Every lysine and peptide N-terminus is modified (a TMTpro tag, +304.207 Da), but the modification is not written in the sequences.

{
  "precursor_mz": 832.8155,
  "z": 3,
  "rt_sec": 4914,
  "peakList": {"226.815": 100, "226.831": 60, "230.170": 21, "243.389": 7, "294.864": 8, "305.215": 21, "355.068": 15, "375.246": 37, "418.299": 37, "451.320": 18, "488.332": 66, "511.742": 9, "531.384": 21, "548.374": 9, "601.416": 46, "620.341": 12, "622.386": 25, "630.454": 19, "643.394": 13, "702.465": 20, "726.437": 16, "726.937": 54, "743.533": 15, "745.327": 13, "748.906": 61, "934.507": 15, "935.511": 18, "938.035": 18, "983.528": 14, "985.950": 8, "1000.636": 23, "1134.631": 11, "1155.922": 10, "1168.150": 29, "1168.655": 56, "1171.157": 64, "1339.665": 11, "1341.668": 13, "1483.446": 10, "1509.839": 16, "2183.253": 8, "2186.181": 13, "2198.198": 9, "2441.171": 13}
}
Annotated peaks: {"451.320": "y(1) +K", "622.386": "y(3) +NG", "935.511": "y(6) +PTD", "748.906": "y(10)(2+)", "983.528": "y(15)(2+)", "418.299": "b(1) +I", "531.384": "b(2) +L", "630.454": "b(3) +V", "743.533": "b(4) +I", "1000.636": "b(7) +AAD", "643.394": "b(9)(2+) +ER", "938.035": "b(14)(2+)", "305.215": "whole tag"}
Putative peptide: ILVIAADERYLPTDNGK (very high, 99%)
Modified residues: only the fixed ones | Calculated monoisotopic mass: 2495.4245 Da | Mass error: +0.1 ppm | Share of listed intensity explained: 28% | Bonds covered: 9 of 16

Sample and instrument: Peptides were generated by digestion with trypsin. Instrument of acquisition: Orbitrap Fusion Lumos.